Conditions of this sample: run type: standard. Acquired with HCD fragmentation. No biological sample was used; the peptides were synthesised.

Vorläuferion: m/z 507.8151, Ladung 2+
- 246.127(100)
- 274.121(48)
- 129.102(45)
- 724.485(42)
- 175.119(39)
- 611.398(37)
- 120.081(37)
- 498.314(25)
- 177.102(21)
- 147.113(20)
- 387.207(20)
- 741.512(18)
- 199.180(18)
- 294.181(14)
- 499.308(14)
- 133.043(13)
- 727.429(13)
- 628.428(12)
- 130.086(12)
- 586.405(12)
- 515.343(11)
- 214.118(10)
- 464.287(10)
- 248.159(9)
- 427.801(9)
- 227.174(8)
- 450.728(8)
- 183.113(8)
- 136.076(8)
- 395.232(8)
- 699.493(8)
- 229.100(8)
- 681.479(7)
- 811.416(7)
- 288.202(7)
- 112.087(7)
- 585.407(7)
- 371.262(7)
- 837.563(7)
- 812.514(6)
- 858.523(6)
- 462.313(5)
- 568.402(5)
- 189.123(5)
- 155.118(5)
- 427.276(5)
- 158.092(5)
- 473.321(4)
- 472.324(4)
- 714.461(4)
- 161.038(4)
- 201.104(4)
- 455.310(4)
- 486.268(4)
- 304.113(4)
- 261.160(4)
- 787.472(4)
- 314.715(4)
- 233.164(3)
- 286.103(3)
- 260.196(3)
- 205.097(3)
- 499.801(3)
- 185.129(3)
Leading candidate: C(+57.02)LLLARLR, confident
Molecular formula: C44H83N15O10S
Calculated mass: 1013.6168 Da
Precursor error: -1.1 ppm
Explained intensity: 57%
Cleavages seen: 6 of 7
Peaks accounted for:
112.087,imm(R-NH3)
133.043,a1
158.092,y1-NH3
175.119,y1
185.129,internal-LA
199.180,internal-LL-CO
227.174,internal-LL
246.127,a2
274.121,b2
288.202,y2
314.715,y5²⁺
371.262,y6²⁺
387.207,b3
427.276,y3-NH3
427.801,y7²⁺
498.314,y4-NH3
499.308,p-NH3²⁺
515.343,y4
611.398,y5-NH3
628.428,y5
724.485,y6-NH3
727.429,b6
741.512,y6
837.563,y7-NH3